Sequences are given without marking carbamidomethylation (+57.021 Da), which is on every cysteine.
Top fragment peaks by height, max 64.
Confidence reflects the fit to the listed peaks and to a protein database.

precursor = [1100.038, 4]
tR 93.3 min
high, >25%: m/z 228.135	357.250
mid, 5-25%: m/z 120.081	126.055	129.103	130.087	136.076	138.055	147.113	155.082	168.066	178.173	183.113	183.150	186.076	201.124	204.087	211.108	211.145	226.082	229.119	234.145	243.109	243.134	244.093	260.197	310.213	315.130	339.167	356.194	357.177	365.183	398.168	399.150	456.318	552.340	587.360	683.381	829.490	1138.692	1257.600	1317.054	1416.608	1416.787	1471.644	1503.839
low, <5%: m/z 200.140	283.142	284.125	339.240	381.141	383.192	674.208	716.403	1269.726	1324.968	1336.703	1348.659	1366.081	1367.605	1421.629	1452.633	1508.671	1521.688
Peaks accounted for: 120.081 [imm. F] | 129.103 [y1-H2O] | 130.087 [y1-NH3] | 136.076 [imm. Y] | 147.113 [y1] | 155.082 [int. PG] | 183.113 [int. TV-H2O] | 183.150 [int. PI-CO] | 200.140 [a2] | 201.124 [int. TV] | 211.108 [b2-NH3] | 211.145 [int. PI] | 228.135 [b2] | 243.109 [int. NQ] | 243.134 [int. EI] | 260.197 [y2] | 310.213 [int. PIV] | 339.167 [b3-NH3] | 339.240 [y3-H2O] | 356.194 [b3] | 357.250 [y3] | 456.318 [y4] | 552.340 [int. PIVLE] | 587.360 [y5] | 683.381 [int. PIVLEM] | 716.403 [y6] | 829.490 [y7] | 1138.692 [y10] | 1269.726 [y11] | 1503.839 [y13]
Peptide: LNQATVTSNRPGLFYGQCSEICGSN[+0.9840]HSFMPIVLEMVPLK selected as M+1
Estimated probability: 15%
Could also be: LNQ[+0.9840]ATVTSNRPGLFYGQ[+0.9840]CSEICGSNHSFMPIVLEMVPLK, 15%; LNQATVTSN[+0.9840]RPGLFYGQ[+0.9840]CSEICGSNHSFMPIVLEMVPLK, 10%; LNQ[+0.9840]ATVTSN[+0.9840]RPGLFYGQCSEICGSNHSFMPIVLEMVPLK, 10%
Measured neutral mass: 4396.123 Da (M+1 peak)

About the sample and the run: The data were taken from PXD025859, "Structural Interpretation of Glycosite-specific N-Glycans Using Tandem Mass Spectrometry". Recorded for this sample: organism: Mus musculus; material: brain; treatment: sialidase. The digesting enzyme was trypsin. The peptide ions were fragmented by HCD; the mass spectrometer was Orbitrap Fusion Lumos.